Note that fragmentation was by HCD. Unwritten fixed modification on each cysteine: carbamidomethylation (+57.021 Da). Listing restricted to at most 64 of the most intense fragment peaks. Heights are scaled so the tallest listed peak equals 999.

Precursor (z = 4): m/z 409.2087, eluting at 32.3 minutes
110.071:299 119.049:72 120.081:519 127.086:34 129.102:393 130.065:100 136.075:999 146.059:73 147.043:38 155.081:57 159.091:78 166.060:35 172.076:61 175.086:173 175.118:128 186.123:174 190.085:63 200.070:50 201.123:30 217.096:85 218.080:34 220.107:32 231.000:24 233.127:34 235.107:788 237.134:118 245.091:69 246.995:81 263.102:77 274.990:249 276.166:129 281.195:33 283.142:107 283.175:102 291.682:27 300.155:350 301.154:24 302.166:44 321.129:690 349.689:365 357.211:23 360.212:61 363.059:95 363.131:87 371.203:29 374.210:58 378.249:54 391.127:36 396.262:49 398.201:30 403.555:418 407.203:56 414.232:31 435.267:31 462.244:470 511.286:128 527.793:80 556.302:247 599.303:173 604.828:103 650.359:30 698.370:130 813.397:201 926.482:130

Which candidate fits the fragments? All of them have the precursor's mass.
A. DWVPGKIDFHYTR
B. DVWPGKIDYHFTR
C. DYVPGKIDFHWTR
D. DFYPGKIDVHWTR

Best fit: D

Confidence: 99%
Identified fragments:
y1 +R 175.12
y2 +T 276.17
y3 +W 462.24
y4 +H 599.30
y4(2+) 300.16
y5 +V 698.37
y5(2+) 349.69
y6 +D 813.40
y6(2+) 407.20
y7 +I 926.48
y8(2+) +K 527.79
y9(2+) +G 556.30
y9(3+) 371.20
y10(2+) +P 604.83
y10(3+) 403.56
b2 +DF 263.10
y6-H2O(2+) 398.20
b2-H2O 245.09
a2 235.11
internal-PG-CO 127.09
internal-PG 155.08
internal-GK 186.12
internal-VH 237.13
internal-PGK 283.18
internal-KID 357.21
internal-PGKI 396.26
internal-GKID 414.23
internal-PGKID 511.29
imm. H 110.07
imm. F 120.08
imm. Y 136.08
imm. W 159.09